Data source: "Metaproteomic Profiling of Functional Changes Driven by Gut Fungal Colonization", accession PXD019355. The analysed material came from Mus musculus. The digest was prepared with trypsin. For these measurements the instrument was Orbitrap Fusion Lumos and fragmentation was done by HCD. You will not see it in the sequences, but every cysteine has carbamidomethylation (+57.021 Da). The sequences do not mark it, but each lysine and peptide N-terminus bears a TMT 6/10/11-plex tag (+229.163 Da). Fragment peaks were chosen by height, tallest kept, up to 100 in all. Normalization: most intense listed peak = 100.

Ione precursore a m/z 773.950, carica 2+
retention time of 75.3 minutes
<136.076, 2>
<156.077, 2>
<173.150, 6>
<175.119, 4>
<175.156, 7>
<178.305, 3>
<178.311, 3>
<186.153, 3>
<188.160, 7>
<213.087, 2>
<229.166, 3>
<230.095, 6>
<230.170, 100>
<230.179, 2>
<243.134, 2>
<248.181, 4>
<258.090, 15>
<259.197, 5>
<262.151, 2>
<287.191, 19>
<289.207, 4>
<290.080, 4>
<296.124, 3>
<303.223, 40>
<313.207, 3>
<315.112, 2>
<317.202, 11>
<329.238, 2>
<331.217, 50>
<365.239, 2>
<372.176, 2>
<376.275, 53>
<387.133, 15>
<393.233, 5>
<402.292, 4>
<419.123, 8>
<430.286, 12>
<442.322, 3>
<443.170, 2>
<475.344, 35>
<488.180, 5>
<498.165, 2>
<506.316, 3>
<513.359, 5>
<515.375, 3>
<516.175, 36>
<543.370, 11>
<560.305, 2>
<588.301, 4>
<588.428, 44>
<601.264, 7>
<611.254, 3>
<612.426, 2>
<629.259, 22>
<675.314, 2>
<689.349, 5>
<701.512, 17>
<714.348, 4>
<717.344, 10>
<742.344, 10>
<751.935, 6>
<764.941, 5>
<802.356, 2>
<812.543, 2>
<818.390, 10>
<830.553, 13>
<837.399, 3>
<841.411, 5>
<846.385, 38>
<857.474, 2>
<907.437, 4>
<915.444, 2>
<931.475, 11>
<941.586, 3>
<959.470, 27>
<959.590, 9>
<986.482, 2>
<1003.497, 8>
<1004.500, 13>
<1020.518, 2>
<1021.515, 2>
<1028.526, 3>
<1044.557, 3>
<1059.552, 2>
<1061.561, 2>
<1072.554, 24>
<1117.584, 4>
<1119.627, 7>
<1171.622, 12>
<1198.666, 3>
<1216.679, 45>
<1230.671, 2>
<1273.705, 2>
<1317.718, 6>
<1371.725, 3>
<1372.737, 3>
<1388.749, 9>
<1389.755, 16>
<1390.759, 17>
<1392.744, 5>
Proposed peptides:
1. TPCEEILVK | 0.99
Modified residues: only the fixed ones; Elemental formula: C63[13C]8H121N13[15N]2O20S; Intensity explained: 70%; Bond coverage: 8 of 8; From protein: Filamin-A (Flna, Q8BTM8); Location: 2599-2607; Organism: Mus musculus; Residues the ladder does not order: none
Matched peaks:
230.170: whole tag
376.275: y1
331.217: b1
1216.679: y8
588.428: y3
303.223: a1
846.385: b5
516.175: int. PCEE
475.344: y2
959.470: b6
1072.554: b7
629.259: int. PCEEI
701.512: y4
258.090: int. PC
387.133: int. PCE
830.553: y5
1171.622: b8
931.475: a6
742.344: int. PCEEIL
818.390: a5
717.344: b4
959.590: y6
419.123: int. CEE
1119.627: y7
230.095: int. PC-CO
689.349: a4
764.941: precursor-H2O++
588.301: b3
290.080: int. CE
1044.557: a7
1198.666: y8-H2O
941.586: y6-H2O
560.305: a3
812.543: y5-H2O
243.134: int. EI
372.176: int. EEI